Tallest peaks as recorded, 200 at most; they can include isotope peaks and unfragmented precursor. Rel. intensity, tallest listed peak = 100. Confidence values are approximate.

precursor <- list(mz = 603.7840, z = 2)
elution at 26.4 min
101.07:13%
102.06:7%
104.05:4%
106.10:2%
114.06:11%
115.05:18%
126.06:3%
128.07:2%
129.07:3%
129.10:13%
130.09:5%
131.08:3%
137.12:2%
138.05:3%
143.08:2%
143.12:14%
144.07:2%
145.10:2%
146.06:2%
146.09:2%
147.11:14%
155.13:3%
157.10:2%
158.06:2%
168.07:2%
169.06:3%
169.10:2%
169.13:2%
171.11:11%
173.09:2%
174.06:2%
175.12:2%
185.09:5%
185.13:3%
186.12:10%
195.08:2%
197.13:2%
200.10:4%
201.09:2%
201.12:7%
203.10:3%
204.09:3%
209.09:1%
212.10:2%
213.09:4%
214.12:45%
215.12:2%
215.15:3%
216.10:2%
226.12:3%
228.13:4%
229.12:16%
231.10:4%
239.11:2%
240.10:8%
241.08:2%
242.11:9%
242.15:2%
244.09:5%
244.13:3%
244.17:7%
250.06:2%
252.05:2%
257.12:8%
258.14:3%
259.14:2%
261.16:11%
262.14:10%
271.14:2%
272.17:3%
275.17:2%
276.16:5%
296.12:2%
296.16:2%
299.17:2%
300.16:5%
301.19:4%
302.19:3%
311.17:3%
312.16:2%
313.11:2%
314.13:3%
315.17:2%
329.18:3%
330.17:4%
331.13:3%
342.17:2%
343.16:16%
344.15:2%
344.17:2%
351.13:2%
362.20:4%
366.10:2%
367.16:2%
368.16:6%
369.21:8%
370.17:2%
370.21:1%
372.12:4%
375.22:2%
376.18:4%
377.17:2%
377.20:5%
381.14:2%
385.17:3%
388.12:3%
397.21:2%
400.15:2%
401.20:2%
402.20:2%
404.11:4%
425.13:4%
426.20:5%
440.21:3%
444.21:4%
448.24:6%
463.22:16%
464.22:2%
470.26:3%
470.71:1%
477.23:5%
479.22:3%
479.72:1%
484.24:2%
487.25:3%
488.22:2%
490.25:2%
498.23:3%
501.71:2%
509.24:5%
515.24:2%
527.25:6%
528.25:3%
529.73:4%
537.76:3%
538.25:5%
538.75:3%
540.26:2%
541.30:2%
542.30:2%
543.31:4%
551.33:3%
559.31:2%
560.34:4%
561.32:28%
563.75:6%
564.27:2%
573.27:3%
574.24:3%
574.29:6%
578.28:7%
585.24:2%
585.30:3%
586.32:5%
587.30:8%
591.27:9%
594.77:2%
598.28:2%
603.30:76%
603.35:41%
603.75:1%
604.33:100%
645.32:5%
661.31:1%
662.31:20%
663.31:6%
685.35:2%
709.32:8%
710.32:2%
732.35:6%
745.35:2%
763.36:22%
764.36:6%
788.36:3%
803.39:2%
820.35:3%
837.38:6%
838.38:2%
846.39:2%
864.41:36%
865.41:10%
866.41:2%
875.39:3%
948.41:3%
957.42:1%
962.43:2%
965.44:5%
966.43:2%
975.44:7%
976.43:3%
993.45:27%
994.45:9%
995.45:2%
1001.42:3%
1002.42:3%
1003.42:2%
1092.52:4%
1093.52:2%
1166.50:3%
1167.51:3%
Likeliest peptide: (+43.01)-AVETTAQSDNK
Estimated probability: 99%
PTMs: carbamylation on the N-terminus
Chemical formula: C47H79N15O22
Calculated monoisotopic mass: 1205.5524 Da
Error: +0.9 ppm
Matched intensity: 39%
Backbone bonds with an ion: 10 of 10
Residues the ladder does not order: none
Ions assigned: 101.07 -> immonium Q, 102.06 -> immonium E, 115.05 -> b1, 129.10 -> y1-H2O, 130.09 -> y1-NH3, 145.10 -> int. TA-CO, 147.11 -> y1, 173.09 -> int. TA, 185.09 -> int. TT-H2O, 186.12 -> a2, 200.10 -> int. AQ, 201.12 -> int. VE-CO, 203.10 -> int. TT, 213.09 -> int. ET-H2O, 214.12 -> b2, 215.12 -> b2 isotope, 216.10 -> int. QS, 229.12 -> int. VE, 231.10 -> int. ET, 244.13 -> y2-NH3, 261.16 -> y2, 312.16 -> int. VET-H2O, 313.11 -> int. QSD-H2O, 315.17 -> a3, 330.17 -> int. VET, 331.13 -> int. QSD, 343.16 -> b3, 344.17 -> b3 isotope, 376.18 -> y3, 402.20 -> int. TTAQ, 426.20 -> b4-H2O, 444.21 -> b4, 463.22 -> y4, 464.22 -> y4 isotope, 488.22 -> y9-H2O^2, 527.25 -> b5-H2O, 528.25 -> b5-H2O isotope, 537.76 -> y10-H2O^2, 538.25 -> y10-NH3^2, 538.75 -> y10-NH3^2 isotope, 591.27 -> y5, 594.77 -> p-H2O^2, 598.28 -> b6-H2O, 662.31 -> y6, 663.31 -> y6 isotope, 745.35 -> y7-H2O, 763.36 -> y7, 764.36 -> y7 isotope, 846.39 -> y8-H2O, 864.41 -> y8, 865.41 -> y8 isotope, 866.41 -> y8 2nd isotope, 975.44 -> y9-H2O, 976.43 -> y9-H2O isotope, 993.45 -> y9, 994.45 -> y9 isotope, 995.45 -> y9 2nd isotope, 1092.52 -> y10, 1093.52 -> y10 isotope

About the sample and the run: Organism of origin: Homo sapiens. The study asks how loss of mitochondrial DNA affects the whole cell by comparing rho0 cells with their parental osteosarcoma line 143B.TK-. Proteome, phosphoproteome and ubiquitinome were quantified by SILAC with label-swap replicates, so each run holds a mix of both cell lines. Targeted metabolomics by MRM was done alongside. The sample: material: cells; strain: 143B.TK- and its rho0 derivative (mixed); method: SILAC labelling, Q Exactive; silac mix: rho0 cells versus parental 143B.TK- cells. Digestion of the proteins employed trypsin. Method used for fragmentation: HCD.